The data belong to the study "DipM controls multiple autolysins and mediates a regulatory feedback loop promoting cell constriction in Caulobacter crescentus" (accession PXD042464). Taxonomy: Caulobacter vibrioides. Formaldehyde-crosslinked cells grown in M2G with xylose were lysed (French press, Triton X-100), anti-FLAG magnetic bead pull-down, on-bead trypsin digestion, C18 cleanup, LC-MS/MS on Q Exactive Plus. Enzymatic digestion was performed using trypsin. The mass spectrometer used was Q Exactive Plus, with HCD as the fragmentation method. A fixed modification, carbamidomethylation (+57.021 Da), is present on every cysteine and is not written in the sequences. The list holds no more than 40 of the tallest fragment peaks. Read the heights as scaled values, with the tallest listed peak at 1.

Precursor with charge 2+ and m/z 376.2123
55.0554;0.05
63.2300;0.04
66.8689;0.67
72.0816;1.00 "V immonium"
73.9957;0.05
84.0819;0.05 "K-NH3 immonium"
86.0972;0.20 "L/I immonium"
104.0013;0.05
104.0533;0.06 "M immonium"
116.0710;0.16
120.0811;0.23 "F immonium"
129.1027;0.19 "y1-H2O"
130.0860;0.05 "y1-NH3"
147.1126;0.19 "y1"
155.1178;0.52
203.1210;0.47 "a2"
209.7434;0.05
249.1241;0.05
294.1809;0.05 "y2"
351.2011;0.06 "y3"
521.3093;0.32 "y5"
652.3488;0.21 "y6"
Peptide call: VMGLGFK, probability 99%
Elemental formula: C35H58N8O8S | Monoisotopic mass: 750.4098 Da | Species: Caulobacter vibrioides | Precursor neutral mass: 750.410 Da